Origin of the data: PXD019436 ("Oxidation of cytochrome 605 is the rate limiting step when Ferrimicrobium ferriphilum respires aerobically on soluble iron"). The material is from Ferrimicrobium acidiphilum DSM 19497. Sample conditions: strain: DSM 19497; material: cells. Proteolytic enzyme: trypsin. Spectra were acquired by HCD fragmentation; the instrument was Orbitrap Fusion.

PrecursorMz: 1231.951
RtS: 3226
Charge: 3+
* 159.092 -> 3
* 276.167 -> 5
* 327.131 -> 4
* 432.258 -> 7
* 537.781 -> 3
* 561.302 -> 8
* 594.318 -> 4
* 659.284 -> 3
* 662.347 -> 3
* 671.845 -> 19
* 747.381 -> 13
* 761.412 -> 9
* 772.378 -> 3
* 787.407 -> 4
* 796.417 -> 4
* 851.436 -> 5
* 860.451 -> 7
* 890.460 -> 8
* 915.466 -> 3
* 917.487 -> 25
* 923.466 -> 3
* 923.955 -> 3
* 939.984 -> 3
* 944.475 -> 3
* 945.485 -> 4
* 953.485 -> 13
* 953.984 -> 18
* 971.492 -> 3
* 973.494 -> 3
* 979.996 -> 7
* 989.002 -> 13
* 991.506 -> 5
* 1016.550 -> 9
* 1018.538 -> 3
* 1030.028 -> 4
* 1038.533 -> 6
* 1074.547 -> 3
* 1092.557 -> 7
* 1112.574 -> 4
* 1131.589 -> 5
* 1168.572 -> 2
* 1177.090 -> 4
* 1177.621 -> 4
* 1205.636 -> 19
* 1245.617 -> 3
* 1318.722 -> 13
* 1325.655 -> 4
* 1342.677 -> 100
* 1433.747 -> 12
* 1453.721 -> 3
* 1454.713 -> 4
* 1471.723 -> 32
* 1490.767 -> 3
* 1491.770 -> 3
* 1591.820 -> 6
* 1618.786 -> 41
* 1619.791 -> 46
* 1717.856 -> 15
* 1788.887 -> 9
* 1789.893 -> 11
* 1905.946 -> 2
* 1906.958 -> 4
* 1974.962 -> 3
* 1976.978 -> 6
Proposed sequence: RLFNMVETTILDGTQWAVFEPNDVGLWEGVTR
Conf.: near certain, 99%
Modifications: none
Matched intensity: 93%
Bond coverage: 25 of 31
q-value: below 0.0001
Protein match: Phage tail sheath protein (FEAC_28460, A0A0D8FR14)
Taxon: Ferrimicrobium acidiphilum
Measured neutral mass: 3692.831 Da
Ion assignments: imm W 159.092, y(2) 276.167, int(PND) 327.131, y(4) 432.258, b(9)-H2O^2 537.781, y(5) 561.302, b(10)-H2O^2 594.318, b(5) 662.347, y(12)^2 671.845, y(6) 747.381, b(6) 761.412, b(14)-H2O^2 787.407, b(14)^2 796.417, b(15)-H2O^2 851.436, y(7) 860.451, b(7) 890.460, y(8) 917.487, b(16)-H2O^2 944.475, b(16)^2 953.485, b(16)^2 isotope 953.984, b(8)-H2O 973.494, b(17)-H2O^2 979.996, b(17)^2 989.002, b(8) 991.506, y(9) 1016.550, b(18)-NH3^2 1030.028, b(18)^2 1038.533, b(9)-H2O 1074.547, b(9) 1092.557, y(10) 1131.589, b(10) 1205.636, y(11) 1245.617, b(11) 1318.722, y(12)-NH3 1325.655, y(12) 1342.677, b(12) 1433.747, y(13)-H2O 1453.721, y(13)-NH3 1454.713, y(13) 1471.723, b(13) 1490.767, b(13) isotope 1491.770, b(14) 1591.820, y(14) 1618.786, y(14) isotope 1619.791, y(15) 1717.856, y(16) 1788.887, y(16) isotope 1789.893, b(16) 1905.946, b(16) isotope 1906.958, y(17) 1974.962, b(17) 1976.978